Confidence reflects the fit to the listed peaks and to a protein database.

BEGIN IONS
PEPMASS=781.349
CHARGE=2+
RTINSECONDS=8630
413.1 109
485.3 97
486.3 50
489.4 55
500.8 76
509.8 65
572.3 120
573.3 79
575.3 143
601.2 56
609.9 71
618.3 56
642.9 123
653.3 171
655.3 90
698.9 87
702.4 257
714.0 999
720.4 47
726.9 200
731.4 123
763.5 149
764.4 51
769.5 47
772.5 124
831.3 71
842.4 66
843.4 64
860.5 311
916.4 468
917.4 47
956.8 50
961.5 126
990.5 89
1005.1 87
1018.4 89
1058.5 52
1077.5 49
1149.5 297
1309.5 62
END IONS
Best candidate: [TMT6plex]-C[Carbamidomethyl]VELETGMC[Carbamidomethyl]SF - 99%
Mods: a TMT 6/10/11-plex tag on the N-terminus, carbamidomethylation on C1 and carbamidomethylation on C9 | Calculated monoisotopic mass: 1560.6825 Da | Bonds covered: 8 of 10 | Protein: Beta/gamma crystallin domain-containing protein 1 (CRYBG1, Q9Y4K1) | Taxon: Homo sapiens | Observed mass: 1560.683 Da | Specificity: one end was not made by the enzyme | Residues whose order the peaks leave open: C1-V2, S10-F11
Peak annotations:
mz,ion
413.1,y3
489.4,b2
601.2,y5
618.3,b3
702.4,y6
731.4,b4
772.5,precursor-H2O++
831.3,y7
842.4,b5-H2O
860.5,b5
961.5,b6
990.5,a7
1018.4,b7
1149.5,b8
1309.5,b9

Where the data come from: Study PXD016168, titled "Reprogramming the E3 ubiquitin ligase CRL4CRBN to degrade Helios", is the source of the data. Derived from Homo sapiens. Recorded for this sample: run type: fraction series; strain: Jurkat; material: cells; health: T-cell acute lymphoblastic leukemia cell line; time: 4 hours; tmt channels: vehicle (DMSO) x3, ALV1 1 µM, ALV2 1 µM; fraction: 5. The enzyme used for digestion was trypsin. Spectra were acquired by CID fragmentation; the instrument was Orbitrap Fusion Lumos. The fragment scans are low resolution (about ±0.5 m/z).